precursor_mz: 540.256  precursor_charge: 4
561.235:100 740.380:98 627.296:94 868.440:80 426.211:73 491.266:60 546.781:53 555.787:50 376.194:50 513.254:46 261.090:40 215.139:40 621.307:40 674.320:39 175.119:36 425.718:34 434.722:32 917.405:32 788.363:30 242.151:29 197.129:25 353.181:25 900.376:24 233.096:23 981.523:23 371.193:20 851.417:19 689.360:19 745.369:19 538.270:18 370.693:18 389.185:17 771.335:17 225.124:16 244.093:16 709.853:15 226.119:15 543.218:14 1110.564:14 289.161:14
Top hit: KMEGDLNEMEIQLNH(ox)ANR
Confidence in the match: uncertain, 45%
Precursor neutral mass: 2156.995 Da
Assigned peaks:
175.119,y1
233.096,ME-CO internal
242.151,IQ internal
244.093,NE internal
261.090,ME internal
289.161,y2
353.181,EIQ-H2O internal
370.693,y6(2+)
371.193,EIQ internal
389.185,b3
426.211,y7-NH3(2+)
434.722,y7(2+)
491.266,y8(2+)
513.254,y4
546.781,y9-H2O(2+)
555.787,y9(2+)
561.235,b5
621.307,y10(2+)
627.296,y5
674.320,b6
740.380,y6
771.335,b7-NH3
788.363,b7
851.417,y7-NH3
868.440,y7
900.376,b8-NH3
917.405,b8
981.523,y8
1110.564,y9

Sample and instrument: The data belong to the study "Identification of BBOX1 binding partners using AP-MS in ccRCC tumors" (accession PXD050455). Taxonomy: Homo sapiens. Experimental condition: material: cell-derived xenograft tumor; extract: HA-agarose immunoprecipitate, tryptic digest. The digestion used trypsin. MS/MS on Q Exactive HF, fragmentation by HCD.